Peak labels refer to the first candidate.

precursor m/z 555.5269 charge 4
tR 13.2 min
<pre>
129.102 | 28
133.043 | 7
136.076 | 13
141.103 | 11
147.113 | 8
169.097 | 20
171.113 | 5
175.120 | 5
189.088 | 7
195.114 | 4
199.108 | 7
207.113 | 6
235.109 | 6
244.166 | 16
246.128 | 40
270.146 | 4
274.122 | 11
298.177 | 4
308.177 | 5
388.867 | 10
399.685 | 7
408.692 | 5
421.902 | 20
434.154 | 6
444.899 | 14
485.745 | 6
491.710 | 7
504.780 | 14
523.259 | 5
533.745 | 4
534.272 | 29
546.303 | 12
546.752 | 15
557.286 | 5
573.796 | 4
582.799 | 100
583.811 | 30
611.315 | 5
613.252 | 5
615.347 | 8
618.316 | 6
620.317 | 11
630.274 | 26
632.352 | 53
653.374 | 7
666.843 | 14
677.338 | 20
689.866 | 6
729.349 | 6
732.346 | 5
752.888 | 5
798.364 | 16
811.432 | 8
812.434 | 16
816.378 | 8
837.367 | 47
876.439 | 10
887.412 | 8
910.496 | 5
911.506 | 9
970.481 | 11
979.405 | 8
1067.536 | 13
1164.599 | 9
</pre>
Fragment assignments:
* 129.10 = y1-18
* 147.11 = y1
* 308.18 = y5(2+)
* 388.87 = y10(3+)
* 399.69 = b7-18(2+)
* 408.69 = b7(2+)
* 444.90 = y12(3+)
* 485.75 = y8(2+)
* 534.27 = y9(2+)
* 573.80 = y10-18(2+)
* 582.80 = y10(2+)
* 613.25 = b5-17
* 615.35 = y5
* 618.32 = y11(2+)
* 630.27 = b5
* 666.84 = y12(2+)
* 729.35 = b6
* 798.36 = b7-18
* 816.38 = b7
* 887.41 = b8
* 970.48 = y8
* 1067.54 = y9
* 1164.60 = y10
Peptide candidates:
1) KEENEVSAPAPPPEEPNKEK | near certain
PTMs: none
Chemical formula: C95H151N25O36
Monoisotopic mass: 2218.0754 Da
Share of listed intensity explained: 41%
Bond coverage: 10 of 19
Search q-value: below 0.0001
Protein match: Myosin-binding protein C, slow-type (Mybpc1, Q6P6L5)
Position in protein: 7-26
Species: Mus musculus
Neutral mass: 2218.078 Da
Stretches of unproven order: K1-E5, P13-E15, P16-E19
Looks chimeric with: TPVSITEHPK [z=2] - b2 199.11, y2 244.17, b3 298.18, y5 611.32, y7 811.43, y8 910.50

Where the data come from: The sample originates from Mus musculus. Recorded for this sample: material: primary myoblasts; genotype: floxed control (Tnf flox); time: 2 days differentiation; extract: nuclear protein fraction. The proteins had been digested by trypsin. Spectra from Orbitrap Exploris 480, fragmentation method HCD.